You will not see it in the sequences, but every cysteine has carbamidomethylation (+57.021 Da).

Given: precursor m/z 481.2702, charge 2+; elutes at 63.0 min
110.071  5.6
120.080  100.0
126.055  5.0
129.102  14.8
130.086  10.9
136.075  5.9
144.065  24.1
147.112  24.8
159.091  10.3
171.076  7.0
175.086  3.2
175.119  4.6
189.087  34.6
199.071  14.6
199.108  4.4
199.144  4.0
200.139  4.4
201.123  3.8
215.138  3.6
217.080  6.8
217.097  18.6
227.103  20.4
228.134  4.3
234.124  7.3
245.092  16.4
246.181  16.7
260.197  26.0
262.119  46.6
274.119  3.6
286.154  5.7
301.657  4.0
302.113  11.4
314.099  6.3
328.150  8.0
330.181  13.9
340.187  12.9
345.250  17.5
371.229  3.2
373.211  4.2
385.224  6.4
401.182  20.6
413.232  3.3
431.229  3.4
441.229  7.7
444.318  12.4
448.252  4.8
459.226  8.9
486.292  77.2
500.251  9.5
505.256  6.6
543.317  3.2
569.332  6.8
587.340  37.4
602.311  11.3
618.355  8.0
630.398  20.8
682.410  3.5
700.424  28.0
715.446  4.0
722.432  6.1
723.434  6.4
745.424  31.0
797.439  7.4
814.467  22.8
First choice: FNITPEIK - secure, 99%
PTMs: none; Formula: C45H72N10O13; Intensity explained: 56%; Bonds covered: 6 of 7; From protein: Carnitine O-acetyltransferase (CRAT, P43155); Organism: Homo sapiens; Neutral mass: 960.526 Da
Explained peaks:
| m/z | ion |
|---|---|
| 147.112 | y1 |
| 260.197 | y2 |
| 486.292 | y4 |
| 587.340 | y5 |
| 700.424 | y6 |
| 814.467 | y7 |
| 262.119 | b2 |
| 129.102 | y1-H2O |
| 130.086 | y1-NH3 |
| 371.229 | y3-H2O |
| 569.332 | y5-H2O |
| 682.410 | y6-H2O |
| 797.439 | y7-NH3 |
| 245.092 | b2-NH3 |
| 459.226 | b4-NH3 |
| 234.124 | a2 |
| 199.108 | int(TP) |
| 200.139 | int(NI-CO) |
| 215.138 | int(IT) |
| 227.103 | int(PE) |
| 228.134 | int(NI) |
| 328.150 | int(TPE) |
| 340.187 | int(PEI) |
| 120.080 | imm F |
Likely interfering peptide: DTDWVVVK, 2+, precursor 481.25. Ions: b2 217.080, y2 246.181, y3 345.250, y4 444.318, y5 630.398, y6 745.424

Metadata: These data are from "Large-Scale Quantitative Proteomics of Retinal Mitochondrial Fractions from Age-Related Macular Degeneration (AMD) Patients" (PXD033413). The sample is from Homo sapiens. Proteins were cut into peptides with trypsin. Instrument = Orbitrap Fusion Lumos.